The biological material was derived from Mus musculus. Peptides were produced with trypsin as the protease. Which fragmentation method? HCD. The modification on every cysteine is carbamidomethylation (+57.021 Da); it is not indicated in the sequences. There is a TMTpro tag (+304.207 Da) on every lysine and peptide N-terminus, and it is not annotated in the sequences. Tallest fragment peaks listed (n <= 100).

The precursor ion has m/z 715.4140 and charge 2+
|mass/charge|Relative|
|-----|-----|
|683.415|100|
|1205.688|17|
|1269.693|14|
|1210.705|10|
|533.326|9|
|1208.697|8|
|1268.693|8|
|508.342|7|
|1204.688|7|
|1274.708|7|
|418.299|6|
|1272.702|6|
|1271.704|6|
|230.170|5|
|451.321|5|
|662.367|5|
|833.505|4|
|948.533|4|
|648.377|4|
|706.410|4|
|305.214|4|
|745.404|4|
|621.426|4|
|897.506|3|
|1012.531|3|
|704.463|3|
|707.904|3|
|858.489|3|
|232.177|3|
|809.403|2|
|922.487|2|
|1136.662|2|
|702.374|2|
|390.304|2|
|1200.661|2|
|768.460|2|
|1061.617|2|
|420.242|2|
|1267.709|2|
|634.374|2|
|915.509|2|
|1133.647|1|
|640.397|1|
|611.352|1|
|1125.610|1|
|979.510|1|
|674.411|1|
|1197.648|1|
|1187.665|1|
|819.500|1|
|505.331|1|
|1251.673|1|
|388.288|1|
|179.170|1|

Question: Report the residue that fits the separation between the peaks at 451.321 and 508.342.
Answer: Observed 57.021, residue mass 57.021, matched to glycine (G).

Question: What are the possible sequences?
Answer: {"LDEM(ox)LGK": "99%"}

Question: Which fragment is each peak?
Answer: 305.214 whole tag; 390.304 a1; 418.299 b1; 451.321 y1; 505.331 a2; 508.342 y2; 533.326 b2; 621.426 y3; 634.374 a3; 662.367 b3; 683.415 prec-CH4SO^2; 704.463 y4-CH4SO; 706.410 prec-H2O^2; 745.404 b4-CH4SO; 768.460 y4; 809.403 b4; 833.505 y5-CH4SO; 858.489 b5-CH4SO; 897.506 y5; 915.509 b6-CH4SO; 922.487 b5; 948.533 y6-CH4SO; 979.510 b6; 1012.531 y6

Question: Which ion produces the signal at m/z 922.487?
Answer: Peak at m/z 922.487, assigned b5: the first 5 residues (LDEML), charge 1+.